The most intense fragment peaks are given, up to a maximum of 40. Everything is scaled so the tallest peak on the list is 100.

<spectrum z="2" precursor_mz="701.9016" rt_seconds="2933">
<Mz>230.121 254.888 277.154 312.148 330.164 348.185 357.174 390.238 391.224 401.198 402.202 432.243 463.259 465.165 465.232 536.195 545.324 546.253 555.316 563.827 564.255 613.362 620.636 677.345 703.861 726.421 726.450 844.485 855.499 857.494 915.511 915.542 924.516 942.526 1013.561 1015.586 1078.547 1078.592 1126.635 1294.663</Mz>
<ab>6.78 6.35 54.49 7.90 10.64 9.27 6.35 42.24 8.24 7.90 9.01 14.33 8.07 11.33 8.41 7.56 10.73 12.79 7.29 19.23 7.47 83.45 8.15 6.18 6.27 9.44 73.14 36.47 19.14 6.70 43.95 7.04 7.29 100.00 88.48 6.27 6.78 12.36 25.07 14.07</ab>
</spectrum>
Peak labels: 613.362 [y(5)] | 726.450 [y(6) +L] | 855.499 [y(7) +E] | 942.526 [y(8) +S] | 1013.561 [y(9) +A] | 1126.635 [y(10) +L] | 563.827 [y(10)^2] | 277.154 [b(2) +IY] | 390.238 [b(3) +L] | 677.345 [b(6) +ASE] | 924.516 [y(8)-18] | 555.316 [y(10)-17^2] | 330.164 [SEL internal]
Putative peptide: IYLASELPVLER - 0.99
Formula: C65H107N15O19
Theoretical neutral mass: 1401.7868 Da
Mass error: +1.3 ppm
Explained intensity: 64%
Cleavages seen: 6 of 11
Taxon: Caulobacter vibrioides

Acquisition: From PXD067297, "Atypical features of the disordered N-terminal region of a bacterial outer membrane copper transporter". The biological material was derived from Caulobacter vibrioides NA1000. Sample conditions: strain: NA1000; medium: PYE. The protein sample was treated with trypsin for digestion. The peptides were measured on timsTOF Pro.